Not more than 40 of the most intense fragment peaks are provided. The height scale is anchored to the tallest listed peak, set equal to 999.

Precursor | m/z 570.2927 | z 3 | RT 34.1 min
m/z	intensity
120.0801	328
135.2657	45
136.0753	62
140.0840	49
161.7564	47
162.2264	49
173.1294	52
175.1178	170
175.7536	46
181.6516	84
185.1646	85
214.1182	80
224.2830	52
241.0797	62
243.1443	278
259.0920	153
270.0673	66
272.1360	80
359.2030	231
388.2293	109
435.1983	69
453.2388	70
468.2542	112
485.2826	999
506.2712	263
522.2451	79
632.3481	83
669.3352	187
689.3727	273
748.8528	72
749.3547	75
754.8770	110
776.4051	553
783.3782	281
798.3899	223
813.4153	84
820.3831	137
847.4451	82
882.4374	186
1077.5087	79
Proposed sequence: LGTGRFMAASPNVMTR
Assignment confidence: 0.90
Next best: nothing close
Modified residues: none; Monoisotopic mass: 1707.8549 Da; Mass error: +0.8 ppm; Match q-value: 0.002; Precursor neutral mass: 1707.856 Da; Order not fixed by the main ion series: G2-R5, M7-A9, S10-N12, V13-T15
Fragment ions: 175.1178 = y1 | 506.2712 = y4 | 1077.5087 = y10 | 798.3899 = y15^2+ | 485.2826 = b5 | 243.1443 = b5^2+ | 632.3481 = b6 | 453.2388 = b9^2+ | 468.2542 = b5-17 | 214.1182 = NV internal | 120.0801 = F immonium

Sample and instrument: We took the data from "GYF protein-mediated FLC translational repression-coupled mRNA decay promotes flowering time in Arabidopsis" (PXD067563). The sample comes from Arabidopsis thaliana. Recorded for this sample: material: seedlings; time: 1 week old; genotype: wild type; treatment: GFP-Trap pull-down; extract: GFP-Trap immunoprecipitate, on-bead digest. Proteolysis was carried out with trypsin. Fragmentation by HCD; spectra measured on Orbitrap Eclipse.